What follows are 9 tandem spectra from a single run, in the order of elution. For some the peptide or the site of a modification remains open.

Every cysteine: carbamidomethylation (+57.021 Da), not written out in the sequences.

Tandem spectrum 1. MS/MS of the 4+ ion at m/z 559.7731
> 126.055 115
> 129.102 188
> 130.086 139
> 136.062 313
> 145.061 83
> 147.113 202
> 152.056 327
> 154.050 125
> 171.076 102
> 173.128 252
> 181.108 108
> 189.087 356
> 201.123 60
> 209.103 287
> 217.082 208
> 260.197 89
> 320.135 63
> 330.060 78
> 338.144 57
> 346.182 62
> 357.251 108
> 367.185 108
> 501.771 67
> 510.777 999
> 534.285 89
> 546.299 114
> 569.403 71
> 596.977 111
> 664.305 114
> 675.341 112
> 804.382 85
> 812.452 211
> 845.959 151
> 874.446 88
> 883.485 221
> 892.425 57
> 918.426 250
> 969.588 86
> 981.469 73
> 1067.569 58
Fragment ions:
147.113 → y1 +K
260.197 → y2 +L
569.403 → y5 +PLV
1067.569 → y9
534.285 → y9 2+
596.977 → y17 3+
217.082 → b2 +SE
129.102 → y1-H2O
130.086 → y1-NH3
969.588 → y9-H3PO4
189.087 → a2
Best hit: SESGSPSAGGHSKPPHS(ph)PLVLK - 90%

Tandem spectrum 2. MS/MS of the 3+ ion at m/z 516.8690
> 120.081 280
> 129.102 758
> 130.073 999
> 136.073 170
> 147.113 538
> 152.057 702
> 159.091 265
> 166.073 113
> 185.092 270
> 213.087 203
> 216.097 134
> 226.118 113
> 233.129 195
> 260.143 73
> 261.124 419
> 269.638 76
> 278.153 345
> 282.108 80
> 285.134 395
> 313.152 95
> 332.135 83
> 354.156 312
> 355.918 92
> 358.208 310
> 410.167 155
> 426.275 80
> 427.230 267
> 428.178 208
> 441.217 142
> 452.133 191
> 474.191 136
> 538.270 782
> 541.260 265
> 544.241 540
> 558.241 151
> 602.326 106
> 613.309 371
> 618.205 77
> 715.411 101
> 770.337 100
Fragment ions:
147.113 → y1 +K
358.208 → y3 +PN
285.134 → b2 +FH
452.133 → b3 +S(ph)
129.102 → y1-H2O
427.230 → y4-H3PO4
613.309 → y5-H3PO4
354.156 → b3-H3PO4
618.205 → b5-H2O
120.081 → immonium F
159.091 → immonium W
Best hit: FHS(ph)PSTTWS(ph)PNK - 95%

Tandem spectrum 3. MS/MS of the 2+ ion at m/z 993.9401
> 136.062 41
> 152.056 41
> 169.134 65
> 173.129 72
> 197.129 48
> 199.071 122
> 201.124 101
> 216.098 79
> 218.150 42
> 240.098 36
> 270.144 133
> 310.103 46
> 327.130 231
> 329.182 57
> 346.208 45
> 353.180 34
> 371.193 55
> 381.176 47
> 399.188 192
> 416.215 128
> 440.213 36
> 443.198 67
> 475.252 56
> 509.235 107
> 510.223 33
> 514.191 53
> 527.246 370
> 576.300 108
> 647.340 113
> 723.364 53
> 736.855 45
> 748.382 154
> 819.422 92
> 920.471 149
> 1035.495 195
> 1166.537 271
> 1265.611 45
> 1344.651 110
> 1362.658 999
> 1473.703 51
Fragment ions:
218.150 → y2 +AK
346.208 → y3 +Q
475.252 → y4 +E
576.300 → y5 +T
647.340 → y6 +A
748.382 → y7 +T
819.422 → y8 +A
920.471 → y9 +T
1035.495 → y10 +D
1166.537 → y11 +M
1265.611 → y12 +V
1362.658 → y13 +P
201.124 → b2 +SL
329.182 → y3-NH3
1344.651 → y13-H2O
1473.703 → y14-NH3
736.855 → y14-H2O 2+
270.144 → b3-H3PO4
399.188 → b4-H3PO4
527.246 → b5-H3PO4
723.364 → b7-H3PO4
173.129 → a2
169.134 → PV-CO internal
197.129 → PV internal
443.198 → PVMD internal
Best hit: SLS(ph)EQPVMDTATATEQAK - 90%; or S(ph)LSEQPVMDTATATEQAK - 10%
The doubt is over which residue is modified.

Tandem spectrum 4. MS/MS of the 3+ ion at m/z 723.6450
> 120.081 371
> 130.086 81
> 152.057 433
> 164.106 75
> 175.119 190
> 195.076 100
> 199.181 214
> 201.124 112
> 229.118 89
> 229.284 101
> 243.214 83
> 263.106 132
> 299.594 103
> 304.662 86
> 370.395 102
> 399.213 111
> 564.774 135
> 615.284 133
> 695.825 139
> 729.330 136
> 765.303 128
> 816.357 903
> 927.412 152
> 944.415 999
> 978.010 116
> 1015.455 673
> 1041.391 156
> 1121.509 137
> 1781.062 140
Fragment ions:
175.119 → y1 +R
399.213 → y3 +HS
615.284 → y5 +SE
729.330 → y6 +N
816.357 → y7 +S
944.415 → y8 +Q
1015.455 → y9 +A
564.774 → y10 2+ +L
695.825 → y12 2+ +FD
1041.391 → b9
195.076 → b2-NH3
201.124 → TV internal
229.118 → VE internal
120.081 → immonium F
Best hit: NPS(ph)TVEAFDLAQSNSEHSR - 60%; or NPST(ph)VEAFDLAQSNSEHSR - 35%
The doubt is over which residue is modified.

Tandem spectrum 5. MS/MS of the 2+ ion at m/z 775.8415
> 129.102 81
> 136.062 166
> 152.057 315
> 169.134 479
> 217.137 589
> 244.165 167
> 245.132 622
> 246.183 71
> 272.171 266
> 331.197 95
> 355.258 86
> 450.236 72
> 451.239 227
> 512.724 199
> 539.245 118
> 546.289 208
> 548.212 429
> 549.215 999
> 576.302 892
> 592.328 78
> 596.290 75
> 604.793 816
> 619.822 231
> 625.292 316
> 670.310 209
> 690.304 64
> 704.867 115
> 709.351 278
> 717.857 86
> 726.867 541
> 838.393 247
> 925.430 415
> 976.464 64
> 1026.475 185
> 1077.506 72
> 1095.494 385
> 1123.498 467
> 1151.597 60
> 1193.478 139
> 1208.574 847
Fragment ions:
244.165 → y2 +PK
331.197 → y3 +S
546.289 → y5 +SQ
709.351 → y6 +Y
838.393 → y7 +E
925.430 → y8 +S
1026.475 → y9 +T
1193.478 → y10 +S(ph)
245.132 → b2 +LM
129.102 → y1-H2O
1095.494 → y10-H3PO4
1208.574 → y11-H3PO4
604.793 → y11-H3PO4 2+
670.310 → y12-H3PO4 2+
217.137 → a2
Best hit: LMLS(ph)TSEYSQSPK - 99%

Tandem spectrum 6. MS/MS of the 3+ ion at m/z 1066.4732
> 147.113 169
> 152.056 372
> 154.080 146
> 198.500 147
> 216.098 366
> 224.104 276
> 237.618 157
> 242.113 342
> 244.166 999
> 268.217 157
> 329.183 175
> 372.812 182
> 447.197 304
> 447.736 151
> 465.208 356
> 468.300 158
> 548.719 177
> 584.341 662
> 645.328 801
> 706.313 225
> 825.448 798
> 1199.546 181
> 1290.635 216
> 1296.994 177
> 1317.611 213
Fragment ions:
147.113 → y1 +K
244.166 → y2 +P
584.341 → y6
825.448 → y9 +PGS
216.098 → b2 +TN
329.183 → b3 +L
447.736 → y10-H3PO4 2+
645.328 → y15-H3PO4 2+
224.104 → PGS-H2O internal
242.113 → PGS internal
Best hit: TNLTS(ph)QSSTTNLPGSPGSPGSPGS(ph)PGSPGSVPK - 15%; or TNLTSQSSTTNLPGSPGSPGS(ph)PGS(ph)PGSPGSVPK - 15%; or TNLTS(ph)QSSTTNLPGSPGSPGS(ph)PGSPGSPGSVPK - 10%; or TNLTSQSSTTNLPGSPGS(ph)PGSPGS(ph)PGSPGSVPK - 5%
The doubt is over which residue is modified.

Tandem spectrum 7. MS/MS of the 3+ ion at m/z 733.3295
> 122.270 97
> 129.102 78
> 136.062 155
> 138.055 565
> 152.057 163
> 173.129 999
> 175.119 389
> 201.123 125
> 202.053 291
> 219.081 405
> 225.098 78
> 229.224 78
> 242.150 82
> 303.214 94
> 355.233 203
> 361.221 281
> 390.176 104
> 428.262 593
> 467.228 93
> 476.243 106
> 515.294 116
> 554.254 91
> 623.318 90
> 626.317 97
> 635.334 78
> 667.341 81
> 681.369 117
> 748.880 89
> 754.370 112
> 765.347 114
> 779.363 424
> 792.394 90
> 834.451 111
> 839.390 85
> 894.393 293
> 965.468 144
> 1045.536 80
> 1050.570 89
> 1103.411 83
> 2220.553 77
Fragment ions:
175.119 → y1 +R
361.221 → y3 +SV
476.243 → y4 +D
623.318 → y5 +F
201.123 → b2 +SL
667.341 → b6
754.370 → b7 +S
965.468 → b9 +PN
779.363 → y7-H3PO4
894.393 → y8-H3PO4
1103.411 → y9-NH3
173.129 → a2
225.098 → HS internal
242.150 → IQ internal
467.228 → SEIH internal
Best hit: SLSEIHSPNIQDSS(ph)FDSVR - 50%; or SLSEIHSPNIQDS(ph)SFDSVR - 45%
The doubt is over which residue is modified.

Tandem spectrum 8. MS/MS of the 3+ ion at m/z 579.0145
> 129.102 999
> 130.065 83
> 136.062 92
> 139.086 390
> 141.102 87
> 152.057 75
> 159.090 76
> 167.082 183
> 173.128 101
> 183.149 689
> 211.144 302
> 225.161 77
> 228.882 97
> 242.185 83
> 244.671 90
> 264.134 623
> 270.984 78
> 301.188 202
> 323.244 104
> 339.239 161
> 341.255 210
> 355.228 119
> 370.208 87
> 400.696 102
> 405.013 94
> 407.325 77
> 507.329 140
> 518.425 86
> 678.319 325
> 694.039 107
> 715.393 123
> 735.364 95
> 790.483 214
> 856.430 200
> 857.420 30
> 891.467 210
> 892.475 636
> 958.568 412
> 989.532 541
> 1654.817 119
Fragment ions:
301.188 → y3 +PGK
678.319 → y6 +PLS(ph)
242.185 → b2 +KL
341.255 → b3 +V
129.102 → y1-H2O
370.208 → y4-H3PO4
790.483 → y8-H3PO4
958.568 → y10-H3PO4
225.161 → b2-NH3
323.244 → b3-H2O
211.144 → b4-NH3 2+
339.239 → PIK internal
507.329 → PIKPA internal
Best hit: KLVPIKPAPLPLS(ph)PGK - 90%

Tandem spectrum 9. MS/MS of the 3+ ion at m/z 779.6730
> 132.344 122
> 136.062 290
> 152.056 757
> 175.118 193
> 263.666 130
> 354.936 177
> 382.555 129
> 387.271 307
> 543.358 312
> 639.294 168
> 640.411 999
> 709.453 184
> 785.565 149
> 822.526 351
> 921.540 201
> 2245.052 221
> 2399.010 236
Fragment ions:
175.118 → y1 +R
387.271 → y3 +LV
543.358 → y5 +GV
640.411 → y6 +P
822.526 → y8-H3PO4
Best hit: SPSDEGPGSMGDDGQLS(ph)PGVLVR - 60%

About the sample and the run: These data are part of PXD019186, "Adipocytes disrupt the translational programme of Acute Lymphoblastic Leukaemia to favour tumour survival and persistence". The sample analysed here came from Homo sapiens. The study asks how bone marrow adipocytes change the signalling of acute lymphoblastic leukaemia cells. Nalm-6 cells were co-cultured with 3T3-L1 adipocytes or pre-adipocytes for 24 or 72 h, then profiled by label-free phosphoproteomics. There were two biological replicates per condition, each injected twice. The sample: strain: Nalm-6; material: leukaemia cells isolated from co-culture; health: acute lymphoblastic leukaemia; medium: RPMI 1640 with 10% FBS; extract: phosphopeptides (TiO2 enrichment). Enzyme: trypsin. MS instrument: Q Exactive.